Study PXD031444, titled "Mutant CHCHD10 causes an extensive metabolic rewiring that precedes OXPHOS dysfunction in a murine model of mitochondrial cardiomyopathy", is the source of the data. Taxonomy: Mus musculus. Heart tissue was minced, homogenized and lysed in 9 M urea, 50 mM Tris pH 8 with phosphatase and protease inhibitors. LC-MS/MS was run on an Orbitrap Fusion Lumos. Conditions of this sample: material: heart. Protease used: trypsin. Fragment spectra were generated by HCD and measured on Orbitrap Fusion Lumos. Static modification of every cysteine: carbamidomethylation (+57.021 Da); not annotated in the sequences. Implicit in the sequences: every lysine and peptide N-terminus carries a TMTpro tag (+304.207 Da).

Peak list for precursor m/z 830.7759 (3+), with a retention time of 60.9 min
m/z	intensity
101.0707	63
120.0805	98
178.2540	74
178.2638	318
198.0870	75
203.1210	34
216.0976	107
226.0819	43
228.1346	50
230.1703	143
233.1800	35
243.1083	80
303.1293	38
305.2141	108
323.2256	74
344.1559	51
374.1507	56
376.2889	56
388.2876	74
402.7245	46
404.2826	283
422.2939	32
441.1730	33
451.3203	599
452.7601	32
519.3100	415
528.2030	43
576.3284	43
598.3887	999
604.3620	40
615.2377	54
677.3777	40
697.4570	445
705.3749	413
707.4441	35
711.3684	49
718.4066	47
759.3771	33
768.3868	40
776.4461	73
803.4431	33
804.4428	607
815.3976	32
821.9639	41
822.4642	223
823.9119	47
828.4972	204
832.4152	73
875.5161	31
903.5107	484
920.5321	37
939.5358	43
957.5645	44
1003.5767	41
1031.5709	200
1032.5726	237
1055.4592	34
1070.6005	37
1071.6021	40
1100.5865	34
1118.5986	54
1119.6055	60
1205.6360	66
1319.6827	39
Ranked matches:
1. VN(+0.98)GEVVQSSNTNQMVFK (0.99)
Mods: deamidation on N2 | Formula: C95[13C]14H178N24[15N]4O35S | Calculated monoisotopic mass: 2489.3081 Da | Precursor error: -0.9 ppm | Bonds covered: 15 of 16 | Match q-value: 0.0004 | Organism: Mus musculus | Order taken from the database: N12-Q13
Annotated peaks: 598.3887 y2, 804.4428 b5, 451.3203 y1, 903.5107 b6, 697.4570 y3, 519.3100 b2, 705.3749 b4, 404.2826 b1, 1032.5726 b7 13C, 828.4972 y4, 1031.5709 b7, 305.2141 cleaved tag, 216.0976 QS internal, 120.0805 imm(F), 243.1083 NQ internal, 198.0870 QS-H2O internal, 776.4461 a5, 1205.6360 b9, 101.0707 imm(Q), 1119.6055 b8 13C, 374.1507 NQM internal, 376.2889 a1, 1118.5986 b8, 344.1559 TNQ internal, 228.1346 VQ internal, 576.3284 b3, 939.5358 y5-NH3, 1003.5767 a7, 1071.6021 y6 13C, 677.3777 a4, 1319.6827 b10, 303.1293 QSS internal, 1070.6005 y6, 1100.5865 b8-H2O, 875.5161 a6